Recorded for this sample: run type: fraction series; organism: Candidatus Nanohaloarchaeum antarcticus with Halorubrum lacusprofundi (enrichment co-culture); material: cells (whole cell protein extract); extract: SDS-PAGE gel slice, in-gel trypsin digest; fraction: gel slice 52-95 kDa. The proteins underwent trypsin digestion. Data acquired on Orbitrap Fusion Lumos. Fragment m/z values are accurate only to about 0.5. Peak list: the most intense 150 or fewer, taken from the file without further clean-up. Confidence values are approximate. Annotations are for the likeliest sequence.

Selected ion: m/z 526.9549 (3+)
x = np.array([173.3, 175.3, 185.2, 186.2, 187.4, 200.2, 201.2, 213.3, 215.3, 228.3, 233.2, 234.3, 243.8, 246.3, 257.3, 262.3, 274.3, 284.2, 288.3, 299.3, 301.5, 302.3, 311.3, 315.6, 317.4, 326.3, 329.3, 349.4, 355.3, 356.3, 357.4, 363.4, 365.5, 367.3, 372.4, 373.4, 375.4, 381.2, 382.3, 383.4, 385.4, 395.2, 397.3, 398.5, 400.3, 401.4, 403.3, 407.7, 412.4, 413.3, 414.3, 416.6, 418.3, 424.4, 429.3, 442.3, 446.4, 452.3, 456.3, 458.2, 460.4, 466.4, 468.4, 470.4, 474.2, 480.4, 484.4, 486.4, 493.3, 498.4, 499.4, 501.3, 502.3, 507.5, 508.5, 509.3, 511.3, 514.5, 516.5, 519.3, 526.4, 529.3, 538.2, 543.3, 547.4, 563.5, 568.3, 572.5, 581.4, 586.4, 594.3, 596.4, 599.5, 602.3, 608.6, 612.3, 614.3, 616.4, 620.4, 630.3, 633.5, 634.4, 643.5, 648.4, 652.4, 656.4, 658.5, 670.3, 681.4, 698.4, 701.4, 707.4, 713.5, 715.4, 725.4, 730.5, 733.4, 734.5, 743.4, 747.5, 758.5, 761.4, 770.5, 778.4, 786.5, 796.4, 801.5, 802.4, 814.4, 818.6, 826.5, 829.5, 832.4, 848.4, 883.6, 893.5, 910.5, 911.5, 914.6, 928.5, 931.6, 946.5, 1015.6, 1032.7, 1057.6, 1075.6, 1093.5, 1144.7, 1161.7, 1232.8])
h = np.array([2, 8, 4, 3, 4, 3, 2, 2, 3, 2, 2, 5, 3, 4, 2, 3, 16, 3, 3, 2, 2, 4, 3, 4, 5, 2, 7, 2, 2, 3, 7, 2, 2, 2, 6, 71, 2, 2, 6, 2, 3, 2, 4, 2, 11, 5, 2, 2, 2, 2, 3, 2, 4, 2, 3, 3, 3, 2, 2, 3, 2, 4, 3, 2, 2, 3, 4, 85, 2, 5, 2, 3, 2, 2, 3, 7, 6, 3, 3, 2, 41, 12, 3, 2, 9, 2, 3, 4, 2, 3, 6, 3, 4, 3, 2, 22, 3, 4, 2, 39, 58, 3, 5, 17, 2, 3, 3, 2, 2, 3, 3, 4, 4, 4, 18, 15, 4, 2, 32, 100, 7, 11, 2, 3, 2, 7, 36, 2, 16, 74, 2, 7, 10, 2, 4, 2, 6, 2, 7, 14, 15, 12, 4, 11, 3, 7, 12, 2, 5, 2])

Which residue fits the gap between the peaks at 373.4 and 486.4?
A difference of 113.0 is observed; it matches leucine or isoleucine (L/I), residue mass 113.1.

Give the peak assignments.
175.3 = y1; 274.3 = y2; 373.4 = y3; 486.4 = y4; 633.5 = y5; 747.5 = y6; 818.6 = y7; 931.6 = y8; 1032.7 = y9; 1161.7 = y10; 1232.8 = y11; 418.3 = b5; 648.4 = b7; 761.4 = b8; 832.4 = b9; 946.5 = b10; 1093.5 = b11; 730.5 = y6-NH3; 801.5 = y7-NH3; 400.3 = b5-H2O; 529.3 = b6-H2O; 630.3 = b7-H2O; 743.4 = b8-H2O; 814.4 = b9-H2O; 928.5 = b10-H2O; 547.4 = b6 or b11++; 634.4 = y5 isotope; 802.4 = y7-NH3 isotope

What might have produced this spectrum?
SGTTAETLANFLVVR
ID confidence: 0.99

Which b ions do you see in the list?
b5, b7, b8, b9, b10 and b11.

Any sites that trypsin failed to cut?
No, none.

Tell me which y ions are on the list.
y1, y2, y3, y4, y5, y6, y7, y8, y9, y10 and y11.

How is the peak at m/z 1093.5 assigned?
What appears at m/z 1093.5 is b11, namely the first 11 residues (SGTTAETLANF), charge 1+.